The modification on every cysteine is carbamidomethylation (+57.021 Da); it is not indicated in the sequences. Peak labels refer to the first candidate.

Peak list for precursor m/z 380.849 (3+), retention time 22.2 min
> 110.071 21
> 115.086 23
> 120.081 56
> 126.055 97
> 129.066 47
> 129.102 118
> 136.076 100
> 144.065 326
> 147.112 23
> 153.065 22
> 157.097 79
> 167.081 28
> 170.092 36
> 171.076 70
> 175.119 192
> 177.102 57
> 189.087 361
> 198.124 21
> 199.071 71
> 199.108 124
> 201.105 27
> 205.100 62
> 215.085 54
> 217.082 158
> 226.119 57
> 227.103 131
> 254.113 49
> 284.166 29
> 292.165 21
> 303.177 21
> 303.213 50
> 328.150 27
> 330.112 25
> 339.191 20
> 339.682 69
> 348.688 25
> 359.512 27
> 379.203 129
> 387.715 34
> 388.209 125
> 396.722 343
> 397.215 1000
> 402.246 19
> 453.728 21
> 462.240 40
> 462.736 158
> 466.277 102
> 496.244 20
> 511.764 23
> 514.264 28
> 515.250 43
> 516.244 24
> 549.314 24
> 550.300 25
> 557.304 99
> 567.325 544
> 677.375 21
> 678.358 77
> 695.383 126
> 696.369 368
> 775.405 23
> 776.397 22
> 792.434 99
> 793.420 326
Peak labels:
136.076	immonium Y
175.119	y1
189.087	a2
199.071	b2-H2O
199.108	internal PQ[Deamidated]-CO
217.082	b2
227.103	internal PQ[Deamidated]
284.166	y4^2+
292.165	internal YK
303.213	y2
328.150	internal PQ[Deamidated]T
330.112	b3-H2O
339.682	y5-H2O^2+
348.688	y5^2+
388.209	y6-H2O^2+
397.215	y6^2+
453.728	y7-H2O^2+
462.736	y7^2+
466.277	y3
549.314	y4-H2O
550.300	y4-NH3
567.325	y4
678.358	y5-H2O
696.369	y5
775.405	y6-H2O
776.397	y6-NH3
793.420	y6
Interpretation: DTMPQ[Deamidated]TYKR
ID confidence: very high, 99%
PTMs: deamidation on Q5
Formula: C48H77N13O17S
Bonds covered: 7 of 8
From protein: H2.0-like homeobox protein (HLX, Q14774)
Position in protein: 266-274
Organism: Homo sapiens

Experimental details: The sample derives from Homo sapiens. Digestion of the proteins employed trypsin. Ions fragmented via HCD.